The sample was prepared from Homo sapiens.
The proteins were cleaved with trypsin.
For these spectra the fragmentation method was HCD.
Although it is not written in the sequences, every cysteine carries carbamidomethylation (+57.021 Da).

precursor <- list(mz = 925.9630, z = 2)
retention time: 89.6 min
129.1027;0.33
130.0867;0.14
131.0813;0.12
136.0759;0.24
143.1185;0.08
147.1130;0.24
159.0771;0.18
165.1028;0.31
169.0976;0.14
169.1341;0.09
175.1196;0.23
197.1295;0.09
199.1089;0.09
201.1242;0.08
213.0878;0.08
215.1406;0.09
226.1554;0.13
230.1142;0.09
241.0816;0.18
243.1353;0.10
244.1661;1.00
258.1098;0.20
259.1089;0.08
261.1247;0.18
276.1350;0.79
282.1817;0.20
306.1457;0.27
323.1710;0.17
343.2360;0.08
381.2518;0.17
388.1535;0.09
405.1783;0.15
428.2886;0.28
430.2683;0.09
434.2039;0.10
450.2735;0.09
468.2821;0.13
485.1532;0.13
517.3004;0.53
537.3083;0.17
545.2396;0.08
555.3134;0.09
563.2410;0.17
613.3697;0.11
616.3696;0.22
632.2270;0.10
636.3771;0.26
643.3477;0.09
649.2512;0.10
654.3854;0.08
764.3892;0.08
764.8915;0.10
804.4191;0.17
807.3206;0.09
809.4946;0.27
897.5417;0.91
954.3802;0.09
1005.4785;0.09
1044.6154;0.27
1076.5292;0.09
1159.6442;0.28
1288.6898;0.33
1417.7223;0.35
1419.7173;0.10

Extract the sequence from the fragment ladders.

For precursor m/z 925.9630 and charge 2+: neutral mass 1849.911 Da.

y ladder as read from the C-terminus, with water plus a proton (19.018) as the base:
y1 147.1130: +128.0952 = K
y2 244.1661: +97.0531 = P
y3 343.2360: +99.0699 = V
y4 430.2683: +87.0323 = S
y5 517.3004: +87.0321 = S
y6 616.3696: +99.0692 = V
y? 897.5417: +281.1721 = unidentified residues
y? 1044.6154: +147.0737 = F
y? 1159.6442: +115.0288 = D
y? 1288.6898: +129.0456 = E
y? 1417.7223: +129.0325 = E
Going from the last y ion to the whole peptide (MH+): 433.20 = unidentified residues

b ladder (N-terminus first), start = proton (1.007):
b2 159.0771: +158.0698 = possibly A + S, or G + T (order not shown)
b3 306.1457: +147.0686 = F
b4 434.2039: +128.0582 = Q
b5 563.2410: +129.0371 = E
b7 807.3206: +244.0796 = possibly D + E, or M(+15.99) + P (order not shown)
b8 954.3802: +147.0596 = F

Partial sequence: [158.0698 Da]FQEEDF[281.1721 Da]VSSVPK.

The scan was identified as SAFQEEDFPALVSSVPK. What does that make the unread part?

SA accounts for the 158.0698 gap (calc. 158.069).
PAL accounts for the 281.1721 gap (calc. 281.174).
Whole peptide: calculated 1849.910 Da, measured 1849.911.

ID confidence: 0.99
Fragment matches: y1-H2O (129.1027), y1-NH3 (130.0867), a2 (131.0813), y1 (147.1130), b2 (159.0771), internal-PA (169.0976), internal-VP-CO (169.1341), internal-VP (197.1295), y2-H2O (226.1554), internal-QE-CO (230.1142), y2 (244.1661), internal-QE (258.1098), internal-FQ (276.1350), internal-PAL (282.1817), b3 (306.1457), y3 (343.2360), internal-PALV (381.2518), internal-FQE (405.1783), y4 (430.2683), b4 (434.2039), internal-PALVS (468.2821), y5 (517.3004), b5-H2O (545.2396), internal-PALVSS (555.3134), b5 (563.2410), y6 (616.3696), y14-H2O²⁺ (764.3892), y14-NH3²⁺ (764.8915), b7 (807.3206), y9 (897.5417), b8 (954.3802), y10 (1044.6154), y11 (1159.6442), y12 (1288.6898), y13 (1417.7223)